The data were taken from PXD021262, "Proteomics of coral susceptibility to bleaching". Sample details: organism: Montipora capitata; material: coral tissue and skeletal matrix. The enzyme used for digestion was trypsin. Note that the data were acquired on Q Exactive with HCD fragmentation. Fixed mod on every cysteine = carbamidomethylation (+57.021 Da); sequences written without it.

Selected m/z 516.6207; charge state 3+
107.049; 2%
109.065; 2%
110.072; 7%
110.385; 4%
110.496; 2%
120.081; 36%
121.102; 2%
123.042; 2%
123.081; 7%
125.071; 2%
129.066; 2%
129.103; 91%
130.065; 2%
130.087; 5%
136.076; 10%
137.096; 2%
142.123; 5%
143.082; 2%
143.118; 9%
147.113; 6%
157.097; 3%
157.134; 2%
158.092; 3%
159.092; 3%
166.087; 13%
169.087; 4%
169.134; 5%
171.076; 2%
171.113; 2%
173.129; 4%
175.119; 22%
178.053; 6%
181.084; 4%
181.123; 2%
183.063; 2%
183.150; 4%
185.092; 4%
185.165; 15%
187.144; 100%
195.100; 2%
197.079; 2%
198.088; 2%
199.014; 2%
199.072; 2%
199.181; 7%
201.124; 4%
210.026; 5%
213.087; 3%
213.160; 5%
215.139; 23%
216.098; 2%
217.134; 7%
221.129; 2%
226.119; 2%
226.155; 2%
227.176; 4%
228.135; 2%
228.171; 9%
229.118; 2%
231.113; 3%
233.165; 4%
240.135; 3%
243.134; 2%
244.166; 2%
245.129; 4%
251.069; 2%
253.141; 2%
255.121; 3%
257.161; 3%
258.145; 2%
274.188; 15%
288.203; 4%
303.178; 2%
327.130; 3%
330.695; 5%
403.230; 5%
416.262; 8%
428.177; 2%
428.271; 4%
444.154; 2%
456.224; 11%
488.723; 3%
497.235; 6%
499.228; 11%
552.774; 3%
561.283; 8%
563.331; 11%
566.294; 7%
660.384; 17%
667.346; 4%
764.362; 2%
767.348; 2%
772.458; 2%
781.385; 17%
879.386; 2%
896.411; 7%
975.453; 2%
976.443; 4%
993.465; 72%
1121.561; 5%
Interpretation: TLIVKPDNTYEVR - 99%
Molecular formula: C69H114N18O22
Bond coverage: 10 of 12
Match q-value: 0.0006
Peptide ends: one end was not made by the enzyme
Order not shown by the fragments: T1-L2, I3-V4
Peak assignments: {"175.12": "y1", "274.19": "y2", "403.23": "y3", "566.29": "y4", "667.35": "y5", "781.39": "y6", "896.41": "y7", "993.47": "y8", "497.24": "y8++", "1121.56": "y9", "561.28": "y9++", "215.14": "b2", "158.09": "y1-NH3", "257.16": "y2-NH3", "764.36": "y6-NH3", "879.39": "y7-NH3", "975.45": "y8-H2O", "976.44": "y8-NH3", "488.72": "y8-NH3++", "552.77": "y9-NH3++", "187.14": "a2", "185.09": "internal PD-CO", "185.17": "internal IV-CO", "198.09": "internal NT-H2O", "199.18": "internal LI-CO", "201.12": "internal EV-CO", "213.09": "internal PD", "213.16": "internal IV", "216.10": "internal NT", "226.16": "internal KP", "227.18": "internal LI", "228.17": "internal VK", "229.12": "internal EV", "327.13": "internal PDN", "428.18": "internal PDNT", "136.08": "Y immonium"}